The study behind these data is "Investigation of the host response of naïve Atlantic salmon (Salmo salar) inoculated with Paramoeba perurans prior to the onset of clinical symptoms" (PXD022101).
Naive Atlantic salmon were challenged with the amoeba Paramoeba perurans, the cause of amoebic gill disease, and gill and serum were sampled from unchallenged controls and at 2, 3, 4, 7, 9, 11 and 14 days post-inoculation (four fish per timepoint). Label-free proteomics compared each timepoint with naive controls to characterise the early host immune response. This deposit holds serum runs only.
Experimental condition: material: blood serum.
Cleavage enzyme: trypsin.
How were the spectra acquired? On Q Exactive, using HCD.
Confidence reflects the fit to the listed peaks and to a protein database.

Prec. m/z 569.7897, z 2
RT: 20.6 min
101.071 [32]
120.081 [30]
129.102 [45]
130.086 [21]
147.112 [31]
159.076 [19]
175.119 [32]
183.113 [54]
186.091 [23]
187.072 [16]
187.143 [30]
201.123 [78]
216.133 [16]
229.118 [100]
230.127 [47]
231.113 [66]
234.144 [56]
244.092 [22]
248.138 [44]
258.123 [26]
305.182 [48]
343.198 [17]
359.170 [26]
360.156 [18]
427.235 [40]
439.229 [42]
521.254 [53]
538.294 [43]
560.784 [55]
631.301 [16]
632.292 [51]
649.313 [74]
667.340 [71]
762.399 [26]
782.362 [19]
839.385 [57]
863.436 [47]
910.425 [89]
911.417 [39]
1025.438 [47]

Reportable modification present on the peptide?
No modification to report.

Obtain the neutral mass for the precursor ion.
Evaluating 2 × (m/z − 1.00728) gives 1137.565 Da.

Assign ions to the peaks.
147.112 (y1) | 234.144 (y2) | 305.182 (y3) | 521.254 (y5) | 649.313 (y6) | 762.399 (y7) | 863.436 (y8) | 129.102 (y1-18) | 130.086 (y1-17) | 216.133 (y2-18) | 631.301 (y6-18) | 632.292 (y6-17) | 258.123 (b2-18) | 359.170 (b3-18) | 360.156 (b3-17) | 101.071 (a1) | 248.138 (a2) | 560.784 (precursor-18(2+)) | 159.076 (internal AS) | 343.198 (internal TIQ) | 120.081 (F immonium)

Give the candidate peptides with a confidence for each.
QFTIQSEASK (confidence 99%)
Further peaks fit a co-eluting peptide: LDAGDEVYTR (2+), giving 175.119 (y1) | 229.118 (b2) | 439.229 (y3) | 538.294 (y4) | 667.340 (y5) | 782.362 (y6) | 839.385 (y7) | 910.425 (y8)